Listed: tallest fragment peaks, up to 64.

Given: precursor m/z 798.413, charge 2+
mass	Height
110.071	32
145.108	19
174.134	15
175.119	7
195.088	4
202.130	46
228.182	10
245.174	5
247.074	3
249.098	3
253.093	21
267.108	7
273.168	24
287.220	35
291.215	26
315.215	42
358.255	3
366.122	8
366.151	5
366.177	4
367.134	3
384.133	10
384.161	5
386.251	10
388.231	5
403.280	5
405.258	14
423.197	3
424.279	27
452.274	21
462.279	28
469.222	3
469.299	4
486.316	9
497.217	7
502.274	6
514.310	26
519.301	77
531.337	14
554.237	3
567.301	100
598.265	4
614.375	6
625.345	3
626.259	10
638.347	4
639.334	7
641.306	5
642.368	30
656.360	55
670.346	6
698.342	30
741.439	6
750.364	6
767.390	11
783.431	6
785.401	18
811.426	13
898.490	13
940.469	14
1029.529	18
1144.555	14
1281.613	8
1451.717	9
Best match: [iTRAQ4plex]-GIHDMLEHGGNK[iTRAQ4plex] (confidence 0.99)
Formula: C62[13C]6H110N20[15N]2O20S; Monoisotopic mass: 1594.8129 Da; Intensity explained: 78%; Observed mass: 1594.811 Da; Stretches of unproven order: none
Assignments: 110.07 is imm H; 145.11 is tag ion; 174.13 is a1; 195.09 is HG internal; 202.13 is b1; 247.07 is DM internal; 249.10 is EH-H2O internal; 253.09 is HD internal; 267.11 is EH internal; 287.22 is a2; 291.22 is y1; 315.22 is b2; 366.15 is HGGN internal; 366.18 is IHD internal; 384.13 is HDM internal; 388.23 is y2-NH3; 405.26 is y2; 424.28 is a3; 452.27 is b3; 462.28 is y3; 497.22 is IHDM internal; 502.27 is y4-NH3; 519.30 is y4; 567.30 is b4; 639.33 is y5-NH3; 641.31 is y10^2+; 656.36 is y5; 670.35 is a5; 698.34 is b5; 767.39 is y6-H2O; 783.43 is a6; 785.40 is y6; 811.43 is b6; 898.49 is y7; 940.47 is b7; 1029.53 is y8; 1144.56 is y9; 1281.61 is y10

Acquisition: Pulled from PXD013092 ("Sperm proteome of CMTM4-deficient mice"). Species of origin: Mus musculus. The proteins were cleaved with trypsin. Note that the instrument was Q Exactive.